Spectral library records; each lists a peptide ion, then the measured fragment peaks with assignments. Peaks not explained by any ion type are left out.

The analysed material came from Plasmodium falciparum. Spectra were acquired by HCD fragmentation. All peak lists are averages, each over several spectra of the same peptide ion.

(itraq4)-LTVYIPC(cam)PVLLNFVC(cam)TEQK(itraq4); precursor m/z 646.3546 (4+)
[133.043,84] = immonium C(cam) | [136.076,608] = immonium Y | [145.108,152] = intact tag | [291.215,759] = y1 | [310.213,250] = int PVL
[359.242,132] = b2 | [401.262,65] = y2-H2O | [402.247,263] = y2-NH3 | [419.275,283] = y2 | [423.298,79] = int PVLL
[440.302,111] = b3-H2O | [446.225,96] = y6-NH3(2+) | [454.212,147] = int PC(cam)PV | [458.310,637] = b3 | [530.306,108] = y3-H2O
[537.340,68] = int PVLLN | [548.317,199] = y3 | [567.297,156] = int PC(cam)PVL | [593.378,218] = a4 | [621.374,999] = b4
[649.366,323] = y4 | [680.381,80] = int PC(cam)PVLL | [684.412,100] = int PVLLNF | [734.459,633] = b5 | [809.395,541] = y5
[908.461,122] = y6 | [991.541,90] = b7 | [1055.532,70] = y7
Confidence: near certain

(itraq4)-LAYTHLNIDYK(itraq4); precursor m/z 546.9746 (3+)
[110.072,845] = immonium H | [136.076,210] = immonium Y | [145.109,360] = intact tag | [230.199,52] = a1 | [251.151,45] = int HL
[258.194,98] = b1 | [291.216,999] = y1 | [329.232,97] = b2 | [356.700,75] = b5-H2O(2+) | [365.705,330] = b5(2+)
[422.248,70] = b6(2+) | [454.280,900] = y2 | [464.301,115] = a3 | [479.269,206] = b7(2+) | [492.296,201] = b3
[541.302,135] = p-NH3(3+) | [551.296,31] = y3-H2O | [569.307,299] = y3 | [575.333,490] = b4-H2O | [593.344,180] = b4
[682.392,133] = y4 | [702.411,53] = a5 | [712.392,41] = b5-H2O | [730.405,79] = b5 | [779.409,53] = y5-NH3
[796.435,210] = y5 | [909.520,59] = y6
Confidence: near certain

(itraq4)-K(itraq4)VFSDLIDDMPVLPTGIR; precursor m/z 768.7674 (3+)
[143.118,24] = int GI-CO | [145.108,46] = intact tag | [169.134,88] = int PV-CO | [171.113,25] = int GI | [197.129,70] = int PV
[213.160,101] = int VL | [332.225,38] = b3(2+) | [366.736,25] = b4-H2O(2+) | [375.742,31] = b4(2+) | [417.306,27] = b1
[424.250,58] = b5-H2O(2+) | [433.255,999] = b5(2+) | [446.271,24] = y4 | [489.797,193] = b6(2+) | [516.376,56] = b2
[525.312,22] = y5-H2O | [526.299,56] = y5-NH3 | [543.325,488] = y5 | [546.339,51] = b7(2+) | [603.853,186] = b8(2+)
[652.361,35] = b9-H2O(2+) | [656.410,220] = y6 | [661.366,402] = b9(2+) | [663.443,37] = b3 | [732.468,23] = b4-H2O
[755.478,110] = y7 | [852.531,601] = y8 | [865.503,206] = b5 | [978.589,111] = b6 | [983.572,49] = y9
Confidence: near certain